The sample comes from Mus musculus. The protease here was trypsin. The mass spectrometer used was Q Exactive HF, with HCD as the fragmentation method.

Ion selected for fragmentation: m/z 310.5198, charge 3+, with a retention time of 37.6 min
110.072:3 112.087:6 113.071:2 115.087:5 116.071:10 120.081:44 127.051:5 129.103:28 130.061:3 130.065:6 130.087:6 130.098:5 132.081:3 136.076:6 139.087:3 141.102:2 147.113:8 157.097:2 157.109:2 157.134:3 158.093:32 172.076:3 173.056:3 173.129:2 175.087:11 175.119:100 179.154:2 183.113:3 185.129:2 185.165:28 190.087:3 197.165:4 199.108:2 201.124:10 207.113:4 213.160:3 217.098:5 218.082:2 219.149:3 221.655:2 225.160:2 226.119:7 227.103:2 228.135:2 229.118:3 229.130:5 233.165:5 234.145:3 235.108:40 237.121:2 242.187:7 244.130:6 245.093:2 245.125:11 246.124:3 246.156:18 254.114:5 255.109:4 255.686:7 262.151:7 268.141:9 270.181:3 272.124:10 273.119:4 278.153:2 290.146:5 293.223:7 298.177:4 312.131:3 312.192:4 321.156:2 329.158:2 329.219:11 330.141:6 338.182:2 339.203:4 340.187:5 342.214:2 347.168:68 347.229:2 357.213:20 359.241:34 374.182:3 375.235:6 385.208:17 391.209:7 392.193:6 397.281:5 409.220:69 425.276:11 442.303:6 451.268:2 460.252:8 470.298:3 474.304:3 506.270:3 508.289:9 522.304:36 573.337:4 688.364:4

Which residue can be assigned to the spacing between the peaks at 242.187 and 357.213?
gap=115.026; residue=aspartate (D); residue mass=115.027

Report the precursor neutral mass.
Neutral mass = 3 × (m/z − 1.00728) = 928.538 Da.

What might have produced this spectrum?
IKDILGDR, very high

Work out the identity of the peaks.
Imm-R-NH3 112.087; y1-H2O 157.109; y1-NH3 158.093; y1 175.119; b2-NH3 225.160; b2 242.187; y2-NH3 273.119; y2 290.146; b6-NH3++ 312.192; y3-H2O 329.158; a3 329.219; y3-NH3 330.141; b3-H2O 339.203; b3-NH3 340.187; y3 347.168; b3 357.213; a4 442.303; y4 460.252; b4 470.298; y5 573.337; y6 688.364

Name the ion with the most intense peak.
m/z 175.119 is labelled y1, which refers to the last residue (R), charge 1+.

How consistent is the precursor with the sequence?
The theoretical value, m/z 310.5187, yields a relative error of +3.6 ppm.

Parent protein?
Amine oxidase [flavin-containing] B (Maob, Q8BW75), residues 221 to 228.

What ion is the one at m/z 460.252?
mz=460.252; ion=y4; description=the last 4 residues (LGDR), charge 1+